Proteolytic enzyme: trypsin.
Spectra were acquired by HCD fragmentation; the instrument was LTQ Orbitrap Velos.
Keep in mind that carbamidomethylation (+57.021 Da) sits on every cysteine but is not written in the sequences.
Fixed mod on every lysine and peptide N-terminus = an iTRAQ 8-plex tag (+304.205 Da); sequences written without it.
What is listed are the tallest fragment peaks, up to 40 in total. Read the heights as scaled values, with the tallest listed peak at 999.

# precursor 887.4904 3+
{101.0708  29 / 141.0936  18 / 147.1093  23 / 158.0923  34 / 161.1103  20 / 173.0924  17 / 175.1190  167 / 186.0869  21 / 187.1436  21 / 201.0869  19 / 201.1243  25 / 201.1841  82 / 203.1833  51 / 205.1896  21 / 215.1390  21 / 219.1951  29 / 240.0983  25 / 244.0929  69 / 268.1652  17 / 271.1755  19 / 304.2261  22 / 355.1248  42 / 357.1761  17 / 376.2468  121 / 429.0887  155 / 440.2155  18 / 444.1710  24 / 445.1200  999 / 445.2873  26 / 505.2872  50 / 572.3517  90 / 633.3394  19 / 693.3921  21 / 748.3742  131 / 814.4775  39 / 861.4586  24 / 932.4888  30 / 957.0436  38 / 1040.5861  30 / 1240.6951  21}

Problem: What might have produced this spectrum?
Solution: AEQDIATLEQSISRLEGQVLR
Confidence: 99%

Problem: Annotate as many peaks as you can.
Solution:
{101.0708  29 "immonium Q" / 141.0936  18 "n/a" / 147.1093  23 "n/a" / 158.0923  34 "y1-NH3" / 161.1103  20 "n/a" / 173.0924  17 "n/a" / 175.1190  167 "y1" / 186.0869  21 "n/a" / 187.1436  21 "n/a" / 201.0869  19 "n/a" / 201.1243  25 "n/a" / 201.1841  82 "n/a" / 203.1833  51 "n/a" / 205.1896  21 "n/a" / 215.1390  21 "n/a" / 219.1951  29 "n/a" / 240.0983  25 "n/a" / 244.0929  69 "n/a" / 268.1652  17 "n/a" / 271.1755  19 "y2-NH3" / 304.2261  22 "n/a" / 355.1248  42 "n/a" / 357.1761  17 "internal QDI" / 376.2468  121 "b1" / 429.0887  155 "n/a" / 440.2155  18 "n/a" / 444.1710  24 "n/a" / 445.1200  999 "n/a" / 445.2873  26 "n/a" / 505.2872  50 "b2" / 572.3517  90 "y5" / 633.3394  19 "b3" / 693.3921  21 "y12 2+" / 748.3742  131 "b4" / 814.4775  39 "y7" / 861.4586  24 "b5" / 932.4888  30 "b6" / 957.0436  38 "y17 2+" / 1040.5861  30 "y9-NH3" / 1240.6951  21 "y11-NH3"}

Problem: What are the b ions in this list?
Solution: b1, b2, b3, b4, b5 and b6.

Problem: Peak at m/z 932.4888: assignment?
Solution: The identity of the m/z 932.4888 peak is b6: the first 6 residues (AEQDIA), charge 1+.

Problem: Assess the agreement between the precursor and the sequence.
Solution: The calculated m/z comes out at 887.4889, for an error of +1.7 ppm.

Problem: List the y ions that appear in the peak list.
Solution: y1, y5, y7, y12 and y17.